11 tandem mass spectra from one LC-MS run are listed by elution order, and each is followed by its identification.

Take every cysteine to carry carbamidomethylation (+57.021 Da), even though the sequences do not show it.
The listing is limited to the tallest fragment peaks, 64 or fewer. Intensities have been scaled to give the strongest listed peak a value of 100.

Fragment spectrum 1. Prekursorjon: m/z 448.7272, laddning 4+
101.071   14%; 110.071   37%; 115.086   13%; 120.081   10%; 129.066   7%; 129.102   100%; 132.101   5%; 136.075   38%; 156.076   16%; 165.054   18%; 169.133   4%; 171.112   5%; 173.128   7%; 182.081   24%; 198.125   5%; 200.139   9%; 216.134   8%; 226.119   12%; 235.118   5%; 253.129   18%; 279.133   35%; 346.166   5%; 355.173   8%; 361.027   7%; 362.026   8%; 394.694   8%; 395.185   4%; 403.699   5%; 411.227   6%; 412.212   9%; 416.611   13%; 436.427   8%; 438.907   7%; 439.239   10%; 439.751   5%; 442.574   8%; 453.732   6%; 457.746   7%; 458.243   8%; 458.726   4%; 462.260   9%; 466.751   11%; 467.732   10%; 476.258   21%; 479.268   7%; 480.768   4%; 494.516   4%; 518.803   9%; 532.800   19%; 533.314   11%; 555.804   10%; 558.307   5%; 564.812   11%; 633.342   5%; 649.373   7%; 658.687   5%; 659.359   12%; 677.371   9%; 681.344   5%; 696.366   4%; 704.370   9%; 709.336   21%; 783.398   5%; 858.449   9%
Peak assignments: a1 101.07 | imm H 110.07 | imm Y 136.08 | y1 182.08 | b6-H2O(2+) 346.17 | b6(2+) 355.17 | b7-H2O(2+) 394.69 | b7-NH3(2+) 395.19 | b7(2+) 403.70 | b8-H2O(2+) 458.73 | b8(2+) 467.73 | a6 681.34 | y6 704.37 | b6 709.34 | y8 858.45
Peptide candidates:
1. QRHASEPQPGPRAPTY - high, 90%
PTMs: none; Organism: Homo sapiens

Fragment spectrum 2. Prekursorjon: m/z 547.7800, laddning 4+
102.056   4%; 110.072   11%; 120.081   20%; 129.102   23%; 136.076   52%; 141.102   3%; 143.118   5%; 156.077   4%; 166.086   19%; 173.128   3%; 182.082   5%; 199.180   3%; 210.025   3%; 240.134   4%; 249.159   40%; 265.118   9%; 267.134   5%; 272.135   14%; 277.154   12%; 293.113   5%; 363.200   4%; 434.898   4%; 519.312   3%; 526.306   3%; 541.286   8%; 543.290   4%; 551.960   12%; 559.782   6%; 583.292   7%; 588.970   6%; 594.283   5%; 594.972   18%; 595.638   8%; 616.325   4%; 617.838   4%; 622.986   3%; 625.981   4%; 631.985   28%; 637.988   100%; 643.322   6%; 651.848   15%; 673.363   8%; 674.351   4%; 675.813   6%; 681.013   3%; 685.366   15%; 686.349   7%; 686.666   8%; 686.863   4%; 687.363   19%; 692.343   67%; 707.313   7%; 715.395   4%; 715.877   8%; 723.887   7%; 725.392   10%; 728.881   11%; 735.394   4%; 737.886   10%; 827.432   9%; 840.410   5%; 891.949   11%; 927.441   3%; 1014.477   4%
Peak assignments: imm E 102.06 | imm F 120.08 | imm Y 136.08 | y1 166.09 | a2 249.16 | internal YE-CO 265.12 | y2 267.13 | b2 277.15 | internal YE 293.11 | y6(2+) 363.20 | y15(3+) 551.96 | y16(3+) 594.97 | y17(3+) 637.99 | y18(3+) 692.34 | y6 725.39 | y15(2+) 827.43 | y7 840.41 | y16(2+) 891.95 | y8 927.44 | y9 1014.48
Peptide candidates:
1. LYEEGVRKAQSSDSSKRTF - very high, 99%
PTMs: none; Organism: Homo sapiens

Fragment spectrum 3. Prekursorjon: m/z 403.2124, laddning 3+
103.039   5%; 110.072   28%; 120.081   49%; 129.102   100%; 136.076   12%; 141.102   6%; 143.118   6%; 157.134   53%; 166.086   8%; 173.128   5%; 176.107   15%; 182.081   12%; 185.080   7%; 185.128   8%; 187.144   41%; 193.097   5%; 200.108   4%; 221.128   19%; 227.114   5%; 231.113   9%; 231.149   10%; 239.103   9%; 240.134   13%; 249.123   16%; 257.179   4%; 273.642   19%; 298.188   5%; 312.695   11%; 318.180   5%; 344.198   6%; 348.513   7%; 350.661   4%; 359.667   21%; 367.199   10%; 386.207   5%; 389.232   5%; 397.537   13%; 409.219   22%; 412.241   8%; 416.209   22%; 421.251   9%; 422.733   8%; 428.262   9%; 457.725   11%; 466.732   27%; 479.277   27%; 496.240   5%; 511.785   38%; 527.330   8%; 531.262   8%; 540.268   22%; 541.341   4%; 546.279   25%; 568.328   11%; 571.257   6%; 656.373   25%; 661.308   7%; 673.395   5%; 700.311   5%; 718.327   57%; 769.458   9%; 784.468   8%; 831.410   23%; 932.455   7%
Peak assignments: imm H 110.07 | imm F 120.08 | y1 166.09 | y4(2+) 273.64 | y6-H2O(2+) 350.66 | y6(2+) 359.67 | prec-NH3(3+) 397.54 | y3 409.22 | y7(2+) 416.21 | y8-H2O(2+) 457.73 | y8(2+) 466.73 | y9-H2O(2+) 531.26 | y9(2+) 540.27 | y4 546.28 | y5 661.31 | y6-H2O 700.31 | y6 718.33 | y7 831.41 | y8 932.46
Peptide candidates:
1. KFTIGDHSRF - very high, 99%
PTMs: none; Organism: Homo sapiens

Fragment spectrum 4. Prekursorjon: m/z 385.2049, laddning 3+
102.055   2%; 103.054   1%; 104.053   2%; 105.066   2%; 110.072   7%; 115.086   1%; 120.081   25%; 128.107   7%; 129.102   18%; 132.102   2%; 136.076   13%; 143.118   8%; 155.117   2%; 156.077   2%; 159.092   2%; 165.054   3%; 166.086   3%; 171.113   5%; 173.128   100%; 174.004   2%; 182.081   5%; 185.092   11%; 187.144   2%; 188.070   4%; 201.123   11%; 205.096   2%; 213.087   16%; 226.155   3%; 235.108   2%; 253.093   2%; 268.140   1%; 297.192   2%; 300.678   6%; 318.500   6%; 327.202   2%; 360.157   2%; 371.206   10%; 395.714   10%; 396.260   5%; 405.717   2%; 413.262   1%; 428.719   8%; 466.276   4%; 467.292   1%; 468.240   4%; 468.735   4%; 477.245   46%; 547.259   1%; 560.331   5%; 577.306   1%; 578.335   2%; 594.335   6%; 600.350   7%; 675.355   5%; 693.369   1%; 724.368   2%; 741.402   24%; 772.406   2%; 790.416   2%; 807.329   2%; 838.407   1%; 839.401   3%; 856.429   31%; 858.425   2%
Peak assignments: imm F 120.08 | imm Y 136.08 | a2 173.13 | y1 182.08 | internal PD-CO 185.09 | b2 201.12 | internal PD 213.09 | y7(3+) 318.50 | internal PDF 360.16 | y5(2+) 371.21 | internal QRK 413.26 | y6(2+) 428.72 | y3 466.28 | y7-H2O(2+) 468.24 | y7-NH3(2+) 468.74 | y7(2+) 477.25 | internal DFQR 547.26 | internal FQRK 560.33 | y4-NH3 577.31 | y4 594.34 | y5 741.40 | internal PDFQRK 772.41 | y6-NH3 839.40 | y6 856.43
Peptide candidates:
1. SIPDFQRKY - very high, 99%
PTMs: none; Organism: Homo sapiens

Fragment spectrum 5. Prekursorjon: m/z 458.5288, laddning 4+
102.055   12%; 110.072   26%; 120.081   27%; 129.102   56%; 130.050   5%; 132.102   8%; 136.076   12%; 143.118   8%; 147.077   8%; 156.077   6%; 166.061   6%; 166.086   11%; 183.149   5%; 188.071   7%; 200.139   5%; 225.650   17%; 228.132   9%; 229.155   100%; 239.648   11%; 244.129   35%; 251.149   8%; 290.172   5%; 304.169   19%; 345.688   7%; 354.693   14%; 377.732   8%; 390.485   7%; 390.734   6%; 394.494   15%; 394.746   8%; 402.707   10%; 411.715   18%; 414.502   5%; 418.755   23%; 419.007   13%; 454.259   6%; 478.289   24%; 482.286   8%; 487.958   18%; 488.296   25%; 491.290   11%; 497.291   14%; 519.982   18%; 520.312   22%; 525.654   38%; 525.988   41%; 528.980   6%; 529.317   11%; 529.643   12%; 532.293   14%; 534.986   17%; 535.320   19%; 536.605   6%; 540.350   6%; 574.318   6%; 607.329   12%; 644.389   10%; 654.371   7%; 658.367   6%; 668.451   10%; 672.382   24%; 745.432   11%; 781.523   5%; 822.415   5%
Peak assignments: imm E 102.06 | imm H 110.07 | y1 132.10 | y2 229.16 | b4(2+) 239.65 | b5(2+) 304.17 | b6-H2O(2+) 345.69 | b6(2+) 354.69 | b7-H2O(2+) 402.71 | b7(2+) 411.72 | b4 478.29 | b13(3+) 497.29 | b14(3+) 534.99 | y14(3+) 535.32 | b5 607.33 | b13(2+) 745.43 | b7 822.42
Peptide candidates:
1. ARIHETNLKKQGLLPL - very high, 99%
PTMs: none; Organism: Homo sapiens

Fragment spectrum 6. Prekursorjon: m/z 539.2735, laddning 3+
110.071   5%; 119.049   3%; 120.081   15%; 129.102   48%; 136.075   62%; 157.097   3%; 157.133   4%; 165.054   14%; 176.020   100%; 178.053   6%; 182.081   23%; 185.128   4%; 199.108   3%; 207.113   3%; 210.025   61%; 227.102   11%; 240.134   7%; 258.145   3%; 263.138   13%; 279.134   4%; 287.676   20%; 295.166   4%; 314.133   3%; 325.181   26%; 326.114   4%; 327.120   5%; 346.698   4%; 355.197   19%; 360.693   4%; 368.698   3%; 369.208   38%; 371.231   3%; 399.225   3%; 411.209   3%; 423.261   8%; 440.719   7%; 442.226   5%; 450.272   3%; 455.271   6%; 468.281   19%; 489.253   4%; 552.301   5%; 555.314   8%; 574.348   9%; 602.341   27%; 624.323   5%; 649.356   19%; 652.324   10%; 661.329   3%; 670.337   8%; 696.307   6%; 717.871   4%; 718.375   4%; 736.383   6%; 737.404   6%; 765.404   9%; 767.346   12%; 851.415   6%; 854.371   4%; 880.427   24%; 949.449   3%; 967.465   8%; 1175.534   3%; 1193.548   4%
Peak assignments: imm F 120.08 | imm Y 136.08 | a2 157.13 | y1 182.08 | b2 185.13 | y2 295.17 | internal SPE 314.13 | y5(2+) 325.18 | internal PEK 355.20 | y6(2+) 368.70 | internal EKI 371.23 | y3 423.26 | b7(2+) 440.72 | internal SPEK 442.23 | b4 455.27 | internal PEKI 468.28 | internal ARNF 489.25 | y4 552.30 | a5 574.35 | b5 602.34 | y5 649.36 | b11-H2O(2+) 652.32 | b11(2+) 661.33 | b12(2+) 717.87 | y6-H2O 718.38 | y6 736.38 | a6 737.40 | b6 765.40 | y7 851.42 | b7 880.43 | b8-H2O 949.45 | b8 967.47 | b10-H2O 1175.53 | b10 1193.55
Peptide candidates:
1. IARNFYDSPEKIY - very high, 99%
PTMs: none; Organism: Homo sapiens

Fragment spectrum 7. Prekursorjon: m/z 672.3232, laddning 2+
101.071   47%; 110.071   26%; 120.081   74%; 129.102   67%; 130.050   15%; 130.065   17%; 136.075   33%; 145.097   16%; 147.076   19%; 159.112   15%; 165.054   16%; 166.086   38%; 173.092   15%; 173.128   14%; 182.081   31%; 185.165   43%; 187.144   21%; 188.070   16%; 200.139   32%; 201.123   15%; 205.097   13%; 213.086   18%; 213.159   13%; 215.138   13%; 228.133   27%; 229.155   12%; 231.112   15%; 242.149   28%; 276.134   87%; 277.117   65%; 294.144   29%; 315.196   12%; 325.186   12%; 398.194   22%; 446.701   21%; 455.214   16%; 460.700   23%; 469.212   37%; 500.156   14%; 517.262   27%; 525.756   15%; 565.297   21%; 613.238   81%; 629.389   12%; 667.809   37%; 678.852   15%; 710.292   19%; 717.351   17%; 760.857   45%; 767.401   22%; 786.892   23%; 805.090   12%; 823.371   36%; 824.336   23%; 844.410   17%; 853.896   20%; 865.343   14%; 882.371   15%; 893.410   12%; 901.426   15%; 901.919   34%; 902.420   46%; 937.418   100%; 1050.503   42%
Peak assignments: imm Q 101.07 | imm H 110.07 | imm F 120.08 | y1 166.09 | a2 173.13 | b2 201.12 | y2-H2O 276.13 | y2-NH3 277.12 | y2 294.14 | internal PIN 325.19 | b8-NH3(2+) 460.70 | b8(2+) 469.21 | internal SCHD 500.16 | b9(2+) 525.76 | b5 613.24 | b6 710.29 | b7 823.37 | b8 937.42 | b9 1050.50
Peptide candidates:
1. LSCHDPINIQF - very high, 99%
PTMs: only the fixed ones; Organism: Homo sapiens

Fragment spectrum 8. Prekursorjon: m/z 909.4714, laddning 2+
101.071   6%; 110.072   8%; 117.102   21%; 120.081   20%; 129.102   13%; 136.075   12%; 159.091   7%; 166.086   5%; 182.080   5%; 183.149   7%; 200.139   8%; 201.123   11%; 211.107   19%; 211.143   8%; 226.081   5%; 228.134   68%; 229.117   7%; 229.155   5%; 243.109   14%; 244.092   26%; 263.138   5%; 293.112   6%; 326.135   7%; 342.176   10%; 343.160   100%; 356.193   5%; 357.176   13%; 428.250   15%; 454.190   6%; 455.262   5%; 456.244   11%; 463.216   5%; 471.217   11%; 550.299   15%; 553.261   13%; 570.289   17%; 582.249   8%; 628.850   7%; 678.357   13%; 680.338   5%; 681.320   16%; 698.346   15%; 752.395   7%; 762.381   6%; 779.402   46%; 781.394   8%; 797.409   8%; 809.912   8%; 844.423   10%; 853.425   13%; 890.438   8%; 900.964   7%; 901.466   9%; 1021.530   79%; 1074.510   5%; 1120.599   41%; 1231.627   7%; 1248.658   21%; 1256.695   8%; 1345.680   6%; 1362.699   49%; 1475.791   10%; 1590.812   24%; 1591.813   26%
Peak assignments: imm Q 101.07 | imm F 120.08 | a2 200.14 | internal DI-CO 201.12 | b2-NH3 211.11 | b2 228.13 | internal DI 229.12 | internal NQ 243.11 | internal QD 244.09 | b3-NH3 326.14 | internal NQV 342.18 | b3 343.16 | internal INQ 356.19 | internal QDI 357.18 | a4 428.25 | internal INQV 455.26 | b4 456.24 | internal QDIN 471.22 | y4 550.30 | b5-NH3 553.26 | b5 570.29 | y5 678.36 | b6-H2O 680.34 | b6-NH3 681.32 | b6 698.35 | y6-NH3 762.38 | y6 779.40 | b7 797.41 | y7-H2O 890.44 | prec-NH3(2+) 900.96 | prec-NH3(2+)+i 901.47 | y8 1021.53 | y9 1120.60 | y10-NH3 1231.63 | y10 1248.66 | y11-NH3 1345.68 | y11 1362.70 | y12 1475.79 | y13 1590.81 | y13+i 1591.81
Peptide candidates:
1. VQDINQVLETQRDFL - very high, 99%
PTMs: none; Organism: Homo sapiens

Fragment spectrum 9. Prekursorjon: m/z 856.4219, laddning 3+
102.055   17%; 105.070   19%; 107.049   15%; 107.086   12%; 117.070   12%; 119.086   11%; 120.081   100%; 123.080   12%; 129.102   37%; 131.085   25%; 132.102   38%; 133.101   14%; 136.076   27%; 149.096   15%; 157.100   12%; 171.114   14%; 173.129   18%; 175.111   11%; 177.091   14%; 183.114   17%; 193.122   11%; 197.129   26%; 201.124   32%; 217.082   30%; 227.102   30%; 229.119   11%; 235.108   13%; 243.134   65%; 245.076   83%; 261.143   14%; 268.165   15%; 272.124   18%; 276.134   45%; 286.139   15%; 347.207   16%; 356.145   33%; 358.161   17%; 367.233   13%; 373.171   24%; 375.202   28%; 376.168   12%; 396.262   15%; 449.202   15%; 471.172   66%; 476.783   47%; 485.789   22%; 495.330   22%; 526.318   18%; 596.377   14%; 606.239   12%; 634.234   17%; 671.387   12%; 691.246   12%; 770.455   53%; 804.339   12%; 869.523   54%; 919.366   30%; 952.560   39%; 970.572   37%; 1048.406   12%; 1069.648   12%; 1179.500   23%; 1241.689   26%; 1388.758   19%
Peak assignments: imm E 102.06 | imm F 120.08 | y1 132.10 | imm Y 136.08 | internal AV 171.11 | internal VT-CO 173.13 | internal VT-H2O 183.11 | internal VT 201.12 | internal ED-CO 217.08 | internal PE 227.10 | internal LD 229.12 | y2-H2O 243.13 | internal ED 245.08 | y2 261.14 | internal PAV 268.17 | internal VGD 272.12 | b3 276.13 | internal GLD 286.14 | a4 347.21 | internal PEE 356.15 | y3-H2O 358.16 | internal PAVV 367.23 | internal TVGD 373.17 | b4 375.20 | y3 376.17 | internal VKPA 396.26 | internal DYGL 449.20 | internal PEED 471.17 | b10-H2O(2+) 476.78 | b10(2+) 485.79 | b11-H2O(2+) 526.32 | internal PEEDY 634.23 | b7 671.39 | b8 770.46 | b9 869.52 | b10-H2O 952.56 | b10 970.57 | b11 1069.65 | y10 1179.50 | b13 1241.69 | b14 1388.76
Peptide candidates:
1. GAFVKPAVVTVGDFPEEDYGLDEI - very high, 99%
PTMs: none; Organism: Homo sapiens

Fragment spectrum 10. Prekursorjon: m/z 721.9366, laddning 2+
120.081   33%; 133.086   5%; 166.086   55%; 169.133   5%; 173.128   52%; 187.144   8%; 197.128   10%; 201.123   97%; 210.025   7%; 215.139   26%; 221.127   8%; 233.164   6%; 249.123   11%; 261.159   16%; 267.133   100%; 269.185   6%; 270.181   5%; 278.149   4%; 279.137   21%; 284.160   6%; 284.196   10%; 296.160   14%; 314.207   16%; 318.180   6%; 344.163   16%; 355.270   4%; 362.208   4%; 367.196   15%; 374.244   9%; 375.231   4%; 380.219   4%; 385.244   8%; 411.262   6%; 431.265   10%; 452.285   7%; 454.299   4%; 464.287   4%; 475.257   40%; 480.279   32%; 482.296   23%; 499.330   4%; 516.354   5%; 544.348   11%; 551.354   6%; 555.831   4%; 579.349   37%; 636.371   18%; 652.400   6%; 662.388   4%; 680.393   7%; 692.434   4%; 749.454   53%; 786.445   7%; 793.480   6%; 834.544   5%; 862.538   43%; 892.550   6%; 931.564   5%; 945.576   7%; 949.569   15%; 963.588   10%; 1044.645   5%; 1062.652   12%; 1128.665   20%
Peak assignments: imm F 120.08 | y2-CH4SO 215.14 | a2 233.16 | b2 261.16 | y2 279.14 | y3-CH4SO 314.21 | b3 374.24 | y4-CH4SO 411.26 | y4 475.26 | a5 516.35 | b5 544.35 | y7 786.45 | y9-CH4SO 892.55
Peptide candidates:
1. FLLIGLPTIPVM(ox)L - high, 90%
PTMs: oxidation on M12; Organism: Homo sapiens

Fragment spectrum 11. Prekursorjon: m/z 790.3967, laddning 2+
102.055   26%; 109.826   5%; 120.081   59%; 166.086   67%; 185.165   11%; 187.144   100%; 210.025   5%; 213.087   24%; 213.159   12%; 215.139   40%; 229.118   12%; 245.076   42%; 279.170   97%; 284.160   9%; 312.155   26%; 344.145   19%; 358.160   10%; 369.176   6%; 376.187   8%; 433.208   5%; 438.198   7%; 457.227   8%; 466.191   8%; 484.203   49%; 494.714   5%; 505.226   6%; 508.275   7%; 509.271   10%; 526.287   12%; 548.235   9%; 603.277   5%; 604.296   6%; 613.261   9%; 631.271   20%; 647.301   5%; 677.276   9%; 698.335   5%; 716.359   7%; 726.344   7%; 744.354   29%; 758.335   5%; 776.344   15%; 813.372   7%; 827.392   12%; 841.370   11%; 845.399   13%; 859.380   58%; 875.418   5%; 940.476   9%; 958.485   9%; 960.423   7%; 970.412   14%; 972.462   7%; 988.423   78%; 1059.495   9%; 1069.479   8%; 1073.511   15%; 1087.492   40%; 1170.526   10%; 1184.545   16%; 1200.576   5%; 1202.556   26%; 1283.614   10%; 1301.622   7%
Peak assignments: imm E 102.06 | imm F 120.08 | y1 166.09 | internal VL-CO 185.17 | a2 187.14 | internal PD 213.09 | internal VL 213.16 | b2 215.14 | internal LD 229.12 | internal DE 245.08 | y2 279.17 | internal PDV 312.16 | internal DEV 344.15 | internal LDE 358.16 | internal PDVG 369.18 | internal DFL 376.19 | internal GDFL 433.21 | internal LDEV 457.23 | internal PDVGD 484.20 | internal FLDE 505.23 | b5-H2O 508.28 | b5 526.29 | y5-H2O 604.30 | internal PDVGDF 631.27 | b7 698.34 | b8-H2O 827.39 | b8 845.40 | b9-H2O 940.48 | b9 958.49 | b10 1073.51 | b11-H2O 1184.55 | b11 1202.56 | b12-H2O 1283.61 | b12 1301.62
Peptide candidates:
1. TLPDVGDFLDEVLF - very high, 99%
PTMs: none; Organism: Homo sapiens

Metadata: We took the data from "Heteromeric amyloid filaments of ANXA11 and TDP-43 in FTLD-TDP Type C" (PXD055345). Species sampled: Homo sapiens. Recorded for this sample: material: prefrontal cortex, sarkosyl-insoluble filament extract; clinical group: FTLD-TDP type C; extract: sarkosyl-insoluble, chymotrypsin digest; fraction: 4. The proteins had been digested by chymotrypsin. Instrument = Q Exactive Plus; fragmentation = HCD.